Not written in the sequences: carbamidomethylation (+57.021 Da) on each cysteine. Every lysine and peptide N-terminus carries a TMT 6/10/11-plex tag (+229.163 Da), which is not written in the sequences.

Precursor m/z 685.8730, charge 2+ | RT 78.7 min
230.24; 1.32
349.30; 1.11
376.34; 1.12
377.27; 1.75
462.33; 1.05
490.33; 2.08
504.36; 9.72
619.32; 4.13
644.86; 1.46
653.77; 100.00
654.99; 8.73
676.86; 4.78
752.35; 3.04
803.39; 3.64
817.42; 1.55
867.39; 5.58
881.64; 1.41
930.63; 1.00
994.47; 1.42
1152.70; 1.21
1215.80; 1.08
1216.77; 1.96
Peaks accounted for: {"376.34": "y1 +K", "504.36": "y3 +GA", "377.27": "b1 +F", "490.33": "b2 +I", "752.35": "b4 +M(ox)D", "867.39": "b5 +N(deam)", "462.33": "a2", "676.86": "precursor-H2O^2"}
Best candidate: FIM(ox)DN(deam)GAK
Match confidence: 0.99
Could also be: none in contention
Mods: oxidation on M3 and deamidation on N5
Chemical formula: C55[13C]8H101N11[15N]2O18S
Theoretical neutral mass: 1369.7317 Da
Error: -0.2 ppm
Intensity explained: 18%
Bonds covered: 5 of 7
Protein: 40S ribosomal protein S3 (PAPYR_4798, A0ABQ8ULE9)
Position in protein: 127-134
Measured neutral mass: 1369.731 Da
Residues whose order the peaks leave open: M3-D4, G6-A7

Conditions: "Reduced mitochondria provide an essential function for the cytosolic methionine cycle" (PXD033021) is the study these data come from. Species sampled: Paratrimastix pyriformis. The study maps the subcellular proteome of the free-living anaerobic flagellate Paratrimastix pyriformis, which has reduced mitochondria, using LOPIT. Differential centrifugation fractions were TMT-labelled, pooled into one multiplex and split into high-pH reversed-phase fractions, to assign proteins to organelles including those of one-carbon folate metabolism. Sample conditions: material: cells; tmt channels: differential centrifugation subcellular fractions (LOPIT). Cleavage enzyme: trypsin. Instrument used: Orbitrap Fusion. Fragmentation used: CID. Low-resolution MS/MS; allow 0.5 m/z on fragment masses.